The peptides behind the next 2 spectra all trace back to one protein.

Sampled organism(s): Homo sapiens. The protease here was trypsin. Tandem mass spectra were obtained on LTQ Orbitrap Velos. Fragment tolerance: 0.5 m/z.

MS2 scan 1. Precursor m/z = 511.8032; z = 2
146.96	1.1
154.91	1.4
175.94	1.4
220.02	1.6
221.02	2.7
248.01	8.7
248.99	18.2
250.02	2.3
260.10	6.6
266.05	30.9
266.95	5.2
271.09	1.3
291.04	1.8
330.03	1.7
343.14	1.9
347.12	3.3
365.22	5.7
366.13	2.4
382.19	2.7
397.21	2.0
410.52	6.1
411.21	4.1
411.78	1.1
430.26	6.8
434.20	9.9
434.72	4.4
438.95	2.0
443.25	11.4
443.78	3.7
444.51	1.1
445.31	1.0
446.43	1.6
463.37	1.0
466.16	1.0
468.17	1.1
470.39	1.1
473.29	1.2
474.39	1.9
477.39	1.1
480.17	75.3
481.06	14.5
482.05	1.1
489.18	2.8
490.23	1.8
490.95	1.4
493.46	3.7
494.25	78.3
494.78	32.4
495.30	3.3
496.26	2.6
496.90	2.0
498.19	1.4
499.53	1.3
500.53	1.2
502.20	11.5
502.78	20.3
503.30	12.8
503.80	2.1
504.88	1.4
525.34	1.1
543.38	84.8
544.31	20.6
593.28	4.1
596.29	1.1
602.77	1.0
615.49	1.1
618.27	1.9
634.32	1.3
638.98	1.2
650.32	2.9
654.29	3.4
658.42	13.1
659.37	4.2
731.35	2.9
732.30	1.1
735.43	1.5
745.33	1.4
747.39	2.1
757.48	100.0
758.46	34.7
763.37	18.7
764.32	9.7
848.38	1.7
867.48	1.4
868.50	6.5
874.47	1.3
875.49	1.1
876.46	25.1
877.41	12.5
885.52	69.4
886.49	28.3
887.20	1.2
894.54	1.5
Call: HQVDIGLIK (99%)
Identified fragments: 248.01 (b2-H2O); 248.99 (b2-NH3); 260.10 (y2); 266.05 (b2); 347.12 (b3-H2O); 365.22 (b3); 430.26 (y4); 434.20 (y8-H2O(2+)); 443.25 (y8(2+)); 480.17 (b4); 481.06 (b4 isotope); 502.78 (precursor-H2O(2+)); 543.38 (y5); 544.31 (y5 isotope); 593.28 (b5); 650.32 (b6); 658.42 (y6); 659.37 (y6 isotope); 757.48 (y7); 758.46 (y7 isotope); 763.37 (b7); 764.32 (b7 isotope); 868.50 (y8-NH3); 876.46 (b8); 877.41 (b8 isotope); 885.52 (y8); 886.49 (y8 isotope)

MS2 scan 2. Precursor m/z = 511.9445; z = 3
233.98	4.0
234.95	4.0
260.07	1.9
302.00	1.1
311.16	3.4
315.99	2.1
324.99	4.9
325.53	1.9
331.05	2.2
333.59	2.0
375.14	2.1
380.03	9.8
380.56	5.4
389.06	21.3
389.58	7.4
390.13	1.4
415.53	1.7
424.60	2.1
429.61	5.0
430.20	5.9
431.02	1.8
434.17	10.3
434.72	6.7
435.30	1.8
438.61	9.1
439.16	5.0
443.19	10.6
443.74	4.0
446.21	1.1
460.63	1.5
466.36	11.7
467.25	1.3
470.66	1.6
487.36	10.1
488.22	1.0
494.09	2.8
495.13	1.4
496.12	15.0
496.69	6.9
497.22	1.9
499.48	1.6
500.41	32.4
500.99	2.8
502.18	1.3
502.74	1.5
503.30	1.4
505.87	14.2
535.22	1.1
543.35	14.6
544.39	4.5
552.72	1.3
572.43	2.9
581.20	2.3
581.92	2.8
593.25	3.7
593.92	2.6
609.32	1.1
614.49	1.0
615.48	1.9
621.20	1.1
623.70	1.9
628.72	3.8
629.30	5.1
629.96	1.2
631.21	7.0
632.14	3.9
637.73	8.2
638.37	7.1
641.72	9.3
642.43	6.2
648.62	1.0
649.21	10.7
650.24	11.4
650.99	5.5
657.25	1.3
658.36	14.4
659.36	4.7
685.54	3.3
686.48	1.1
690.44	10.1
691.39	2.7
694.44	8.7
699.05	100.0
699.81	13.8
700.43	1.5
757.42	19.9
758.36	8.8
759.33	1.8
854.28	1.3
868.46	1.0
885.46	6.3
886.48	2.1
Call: HPNYHQVDIGLIK (99%)
Identified fragments: 380.03 (b6-H2O(2+)); 389.06 (b6(2+)); 434.17 (y11(3+) or y8-H2O(2+)); 438.61 (b7(2+)); 443.19 (y8(2+)); 466.36 (y12(3+)); 487.36 (b8-H2O(2+)); 496.12 (b8(2+)); 505.87 (precursor-H2O(3+)); 543.35 (y5); 544.39 (y5 isotope); 581.20 (b10(2+)); 593.25 (y10(2+)); 631.21 (b5-H2O); 637.73 (b11(2+)); 649.21 (b5); 650.24 (y11(2+)); 658.36 (y6); 659.36 (y6 isotope); 694.44 (b12(2+)); 699.05 (y12(2+)); 757.42 (y7); 758.36 (y7 isotope); 885.46 (y8); 886.48 (y8 isotope)

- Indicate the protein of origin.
  Haptoglobin-related protein (HPR, P00739).

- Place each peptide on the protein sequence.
  HPNYHQVDIGLIK (181-193), HQVDIGLIK (185-193).

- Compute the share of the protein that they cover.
  Of 348 residues, they cover 13 (4%).